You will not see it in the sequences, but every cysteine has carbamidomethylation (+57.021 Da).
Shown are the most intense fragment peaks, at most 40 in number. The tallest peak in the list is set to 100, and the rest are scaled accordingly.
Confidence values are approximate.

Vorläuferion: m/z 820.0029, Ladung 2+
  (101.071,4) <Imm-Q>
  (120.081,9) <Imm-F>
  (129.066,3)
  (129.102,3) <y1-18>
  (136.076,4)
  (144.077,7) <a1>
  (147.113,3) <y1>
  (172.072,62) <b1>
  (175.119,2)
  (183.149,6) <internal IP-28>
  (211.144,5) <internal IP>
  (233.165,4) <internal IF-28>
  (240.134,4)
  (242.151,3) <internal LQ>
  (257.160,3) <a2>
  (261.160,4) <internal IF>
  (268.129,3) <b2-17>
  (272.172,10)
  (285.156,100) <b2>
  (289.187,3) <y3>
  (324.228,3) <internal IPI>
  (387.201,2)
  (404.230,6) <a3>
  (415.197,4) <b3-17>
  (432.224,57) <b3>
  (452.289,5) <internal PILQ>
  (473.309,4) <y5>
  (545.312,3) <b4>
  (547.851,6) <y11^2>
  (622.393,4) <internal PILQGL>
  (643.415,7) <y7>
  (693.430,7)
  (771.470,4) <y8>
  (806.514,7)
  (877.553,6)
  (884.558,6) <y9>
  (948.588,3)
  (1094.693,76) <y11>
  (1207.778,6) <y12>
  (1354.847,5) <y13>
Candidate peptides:
1. (+43.01)-QIFIPILQGLALAAK: confident, 99%
Mods: carbamylation on the N-terminus; Elemental formula: C78H131N19O19; Precursor error: +2.7 ppm; Explained intensity: 90%; Bonds covered: 10 of 14

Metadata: Organism of origin: Homo sapiens. The sample: material: cell line; strain: SNU119. For digestion, trypsin was used. The fragmentation method was HCD.